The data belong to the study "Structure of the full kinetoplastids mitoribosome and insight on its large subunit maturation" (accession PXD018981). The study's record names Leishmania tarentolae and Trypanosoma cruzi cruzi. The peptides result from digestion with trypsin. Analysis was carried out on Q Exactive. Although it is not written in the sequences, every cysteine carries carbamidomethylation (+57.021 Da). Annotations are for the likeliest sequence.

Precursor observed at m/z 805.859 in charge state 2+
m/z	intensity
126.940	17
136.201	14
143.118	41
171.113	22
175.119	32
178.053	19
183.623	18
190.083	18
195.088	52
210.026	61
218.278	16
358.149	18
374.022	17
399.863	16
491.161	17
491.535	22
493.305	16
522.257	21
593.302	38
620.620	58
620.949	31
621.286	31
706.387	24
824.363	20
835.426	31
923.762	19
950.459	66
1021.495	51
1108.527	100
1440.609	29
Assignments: 175.119 is y1, 593.302 is y5, 706.387 is y6, 835.426 is y7, 950.459 is y8, 1021.495 is y9, 1108.527 is y10, 1440.609 is y13, 171.113 is b2, 143.118 is a2
First choice: GLDGCSADEIAEFAR [99%]
Modifications: only the fixed ones | Molecular formula: C66H103N19O26S | Calculated mass: 1609.7042 Da | Intensity explained: 47% | Precursor neutral mass: 1609.703 Da | Order taken from the database: G1-L2, D3-C5, A11-A14